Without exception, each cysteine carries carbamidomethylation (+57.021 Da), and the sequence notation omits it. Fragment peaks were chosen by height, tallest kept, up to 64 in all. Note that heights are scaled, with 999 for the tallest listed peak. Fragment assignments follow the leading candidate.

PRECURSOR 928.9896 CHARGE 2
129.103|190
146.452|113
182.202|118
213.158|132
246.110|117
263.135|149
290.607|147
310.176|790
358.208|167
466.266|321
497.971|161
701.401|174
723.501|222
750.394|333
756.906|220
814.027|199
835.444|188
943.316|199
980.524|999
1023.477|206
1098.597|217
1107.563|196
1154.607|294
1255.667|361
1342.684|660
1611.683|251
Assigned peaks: 310.176 = y2 +YK; 466.266 = y4 +GV; 750.394 = y6 +HF; 1154.607 = y10; 1255.667 = y11 +T; 1342.684 = y12 +S; 756.906 = y14^2 +GL; 1107.563 = b12; 129.103 = a2; 246.110 = internal GST
Candidate: VGSTGLSTGPHLHFGVYK 90%
Chemical formula: C85H129N23O24
Error: +3.5 ppm
Explained intensity: 49%
Cleavages seen: 7 of 17
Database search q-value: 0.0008
Observed mass: 1855.965 Da

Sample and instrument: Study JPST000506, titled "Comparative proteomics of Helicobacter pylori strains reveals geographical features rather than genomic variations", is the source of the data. The sample: organism: Helicobacter pylori. The peptides come from proteins digested with trypsin.